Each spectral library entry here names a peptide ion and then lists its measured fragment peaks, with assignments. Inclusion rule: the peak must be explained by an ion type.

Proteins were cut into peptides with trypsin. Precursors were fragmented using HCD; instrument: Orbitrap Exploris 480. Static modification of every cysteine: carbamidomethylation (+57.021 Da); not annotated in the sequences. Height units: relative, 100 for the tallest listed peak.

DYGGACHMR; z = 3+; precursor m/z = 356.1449
110.071 64 immonium H
133.043 21 immonium C(cam)
136.076 100 immonium Y
175.119 64 y1
302.127 17 y4++
306.157 15 y2
443.219 24 y3
603.245 20 y4
Match confidence: 99%

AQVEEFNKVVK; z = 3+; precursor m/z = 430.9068
120.081 80 immonium F
129.102 100 y1-H2O
130.086 41 y1-NH3
147.112 88 y1
173.128 41 y3++
183.076 37 b2-NH3
200.102 50 b2
246.181 25 y2
487.768 22 y8-H2O++
587.386 16 y5
734.455 19 y6
863.495 19 y7
Match confidence: 99%

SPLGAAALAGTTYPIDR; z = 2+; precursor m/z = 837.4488
136.075 52 immonium Y
157.096 48 a2
157.133 33 internal-AL-CO
175.118 75 y1
185.091 54 b2
185.127 36 internal-AL
280.165 29 b3-H2O
326.169 44 internal-PID
497.269 33 b6
500.281 36 y4
568.306 32 b7
922.456 92 y8
993.495 100 y9
1106.578 85 y10
1177.610 71 y11
1248.655 80 y12
1319.686 30 y13
1376.706 75 y14
Match confidence: 99%

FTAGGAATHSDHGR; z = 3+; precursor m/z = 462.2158
110.071 43 immonium H
120.081 100 immonium F
145.097 15 internal-TA-CO
173.092 18 internal-TA
175.121 19 y1
186.088 18 internal-AGG
221.128 35 a2
231.113 45 b2-H2O
249.124 13 b2
257.125 12 internal-AGGA
369.199 30 y3
405.184 9 y7++
533.244 23 y11++
568.763 24 y12++
571.258 20 y5
708.314 17 y6
809.364 16 y7
880.404 11 y8
Match confidence: 99%